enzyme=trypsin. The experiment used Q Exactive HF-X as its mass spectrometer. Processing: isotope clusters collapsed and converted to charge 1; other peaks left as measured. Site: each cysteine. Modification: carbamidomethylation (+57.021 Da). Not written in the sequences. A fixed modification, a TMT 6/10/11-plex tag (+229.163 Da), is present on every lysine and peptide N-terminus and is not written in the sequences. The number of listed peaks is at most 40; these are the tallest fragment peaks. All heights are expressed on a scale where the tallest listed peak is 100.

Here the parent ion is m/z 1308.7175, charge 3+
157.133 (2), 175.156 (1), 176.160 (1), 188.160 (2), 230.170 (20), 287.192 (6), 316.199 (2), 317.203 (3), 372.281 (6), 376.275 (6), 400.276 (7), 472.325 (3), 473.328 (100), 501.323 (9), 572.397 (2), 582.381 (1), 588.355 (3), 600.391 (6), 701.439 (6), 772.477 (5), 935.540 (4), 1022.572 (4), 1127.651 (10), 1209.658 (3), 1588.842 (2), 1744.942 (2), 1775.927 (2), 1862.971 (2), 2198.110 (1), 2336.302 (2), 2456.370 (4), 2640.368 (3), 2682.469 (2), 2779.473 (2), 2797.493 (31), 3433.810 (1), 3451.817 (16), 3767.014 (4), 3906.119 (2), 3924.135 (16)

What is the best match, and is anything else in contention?
GITVTAYSPLGSPDRPWAKPEDPSLLEDPK
Confidence: very high
Competing matches: -

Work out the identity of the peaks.
y(2) = 473.328; b(22) = 2797.493; whole tag = 230.170; b(28) = 3451.817; precursor = 3924.135; y(8) = 1127.651; b(3) = 501.323; b(2) = 400.276; b(4) = 600.391; b(1) = 287.192; a(2) = 372.281; y(1) = 376.275; b(5) = 701.439; b(6) = 772.477; b(8) = 1022.572; b(7) = 935.540; b(19) = 2456.370; y(3) = 588.355; b(22)-18 = 2779.473; a(4) = 572.397; y(16) = 2336.302; b(14) = 1588.842; b(21) = 2682.469; b(15) = 1744.942; b(28)-18 = 3433.810; b(4)-18 = 582.381

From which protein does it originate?
Aldo-keto reductase family 1 member B10 (AKR1B10, O60218), residues 204 to 233 (other genes whose proteins hold it: 1).

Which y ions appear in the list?
y1, y2, y3, y8 and y16.

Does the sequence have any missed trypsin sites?
Zero missed sites.